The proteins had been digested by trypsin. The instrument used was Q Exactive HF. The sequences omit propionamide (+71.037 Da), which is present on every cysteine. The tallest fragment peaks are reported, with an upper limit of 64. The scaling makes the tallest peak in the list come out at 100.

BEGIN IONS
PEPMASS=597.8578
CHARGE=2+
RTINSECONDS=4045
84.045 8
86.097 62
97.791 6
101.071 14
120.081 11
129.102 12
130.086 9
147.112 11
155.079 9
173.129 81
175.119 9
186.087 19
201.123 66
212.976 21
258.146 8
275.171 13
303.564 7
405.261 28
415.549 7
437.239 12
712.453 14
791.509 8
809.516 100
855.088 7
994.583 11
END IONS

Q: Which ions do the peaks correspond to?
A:
* 84.045 = imm E-18
* 86.097 = imm L/I
* 101.071 = imm Q
* 129.102 = y(1)-18
* 130.086 = y(1)-17
* 147.112 = y(1)
* 173.129 = a(2)
* 186.087 = GQ internal
* 201.123 = b(2)
* 258.146 = b(3)
* 405.261 = y(7)^2
* 437.239 = PPLE internal
* 712.453 = y(6)
* 791.509 = y(7)-18
* 809.516 = y(7)
* 994.583 = y(9)

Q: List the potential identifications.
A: SLGQPPLELLK
How sure: 0.99

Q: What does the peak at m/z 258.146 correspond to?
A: That's b(3) at m/z 258.146, in other words the first 3 residues (SLG), charge 1+.

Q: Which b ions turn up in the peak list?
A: b2 and b3.

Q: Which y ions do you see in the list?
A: y1, y6, y7 and y9.